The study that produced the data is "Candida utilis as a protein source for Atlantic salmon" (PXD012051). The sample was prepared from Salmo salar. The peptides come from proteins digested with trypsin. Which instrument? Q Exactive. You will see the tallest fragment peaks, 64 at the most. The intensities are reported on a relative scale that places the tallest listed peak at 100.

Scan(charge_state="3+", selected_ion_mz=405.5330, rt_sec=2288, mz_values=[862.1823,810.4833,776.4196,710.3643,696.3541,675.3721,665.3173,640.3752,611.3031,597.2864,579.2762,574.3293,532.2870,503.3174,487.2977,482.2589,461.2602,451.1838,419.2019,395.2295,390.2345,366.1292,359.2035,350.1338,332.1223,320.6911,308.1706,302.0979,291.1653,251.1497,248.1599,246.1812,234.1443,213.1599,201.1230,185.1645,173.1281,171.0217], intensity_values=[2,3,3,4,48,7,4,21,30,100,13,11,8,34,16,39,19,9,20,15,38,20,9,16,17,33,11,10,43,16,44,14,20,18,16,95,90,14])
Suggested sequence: C[+57.0215]DEGLHLVGSK
Probability: 99%
Elemental formula: C50H83N15O18S
Monoisotopic mass: 1213.5761 Da
Precursor mass error: +0.9 ppm
Matched intensity: 25%
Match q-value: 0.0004
From protein: C3/C5 convertase (LOC106602980, A0A1S3RH23)
Position in protein: 186-196
Protein's organism: Salmo salar
Measured neutral mass: 1213.577 Da
Peak labels: 234.1443 -> y2, 291.1653 -> y3, 302.0979 -> internal DEG, 308.1706 -> internal GLH, 320.6911 -> y6(2+), 390.2345 -> y4, 461.2602 -> y9-H2O(2+), 503.3174 -> y5, 640.3752 -> y6, 810.4833 -> y8